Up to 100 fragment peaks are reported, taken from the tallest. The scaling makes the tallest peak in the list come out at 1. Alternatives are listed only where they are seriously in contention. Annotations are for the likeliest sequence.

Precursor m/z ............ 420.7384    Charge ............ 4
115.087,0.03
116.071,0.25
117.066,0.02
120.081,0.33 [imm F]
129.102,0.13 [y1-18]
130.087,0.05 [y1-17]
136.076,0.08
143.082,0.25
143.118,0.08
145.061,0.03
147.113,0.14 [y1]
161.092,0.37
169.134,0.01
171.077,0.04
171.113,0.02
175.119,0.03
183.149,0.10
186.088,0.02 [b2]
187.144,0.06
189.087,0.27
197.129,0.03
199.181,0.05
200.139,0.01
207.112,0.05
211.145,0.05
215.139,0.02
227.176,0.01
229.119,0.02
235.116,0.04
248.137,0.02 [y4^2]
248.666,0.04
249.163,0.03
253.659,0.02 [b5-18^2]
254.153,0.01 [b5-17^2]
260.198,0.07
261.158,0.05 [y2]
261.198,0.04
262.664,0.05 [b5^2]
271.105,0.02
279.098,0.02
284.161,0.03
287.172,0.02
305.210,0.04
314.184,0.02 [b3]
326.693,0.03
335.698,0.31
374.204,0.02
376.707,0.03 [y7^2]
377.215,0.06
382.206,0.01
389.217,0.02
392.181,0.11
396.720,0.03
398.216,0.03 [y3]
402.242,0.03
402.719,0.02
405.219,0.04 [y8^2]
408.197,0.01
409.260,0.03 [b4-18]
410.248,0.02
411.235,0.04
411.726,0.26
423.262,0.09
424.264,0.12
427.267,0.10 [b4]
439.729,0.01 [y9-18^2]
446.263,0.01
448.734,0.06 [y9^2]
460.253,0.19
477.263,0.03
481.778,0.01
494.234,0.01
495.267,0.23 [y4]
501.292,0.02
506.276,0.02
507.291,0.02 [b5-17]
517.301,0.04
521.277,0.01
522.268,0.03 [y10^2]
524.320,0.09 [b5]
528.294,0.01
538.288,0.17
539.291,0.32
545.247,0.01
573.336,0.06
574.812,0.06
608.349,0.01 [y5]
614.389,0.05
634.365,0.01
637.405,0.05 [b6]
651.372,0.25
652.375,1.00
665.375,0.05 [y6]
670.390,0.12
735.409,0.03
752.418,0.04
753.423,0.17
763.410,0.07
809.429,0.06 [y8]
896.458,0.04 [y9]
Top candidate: GQKIPIFSGSGLPHNK (prob. 0.99)
Modifications: none; Mass error: +5.4 ppm; Intensity explained: 22%; Bonds covered: 14 of 15; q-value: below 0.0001; Protein: A-type ATP synthase subunit B (atpB, Q6LYE6); Organism: Methanococcus maripaludis; Precursor neutral mass: 1678.924 Da; Order taken from the database: G1-Q2
Probably mixed in: STLDYLK/2 at m/z 420.23, with b2 189.087, y2 260.198, y3 423.262, y4 538.288, y5 651.372, y6 752.418

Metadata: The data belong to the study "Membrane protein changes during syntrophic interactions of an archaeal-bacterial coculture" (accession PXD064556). The study covers Nitratidesulfovibrio vulgaris str. Hildenborough and Methanococcus maripaludis S2. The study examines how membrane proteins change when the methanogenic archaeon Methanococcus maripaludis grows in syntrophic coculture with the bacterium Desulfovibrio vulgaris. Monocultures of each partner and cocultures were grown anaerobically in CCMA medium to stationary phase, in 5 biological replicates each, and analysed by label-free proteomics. The sample: treatment: monoculture; material: whole cells; medium: CCMA medium, anaerobic, 37 °C; time: stationary phase. Protease: trypsin. Precursors were fragmented using HCD; instrument: Orbitrap Exploris 480.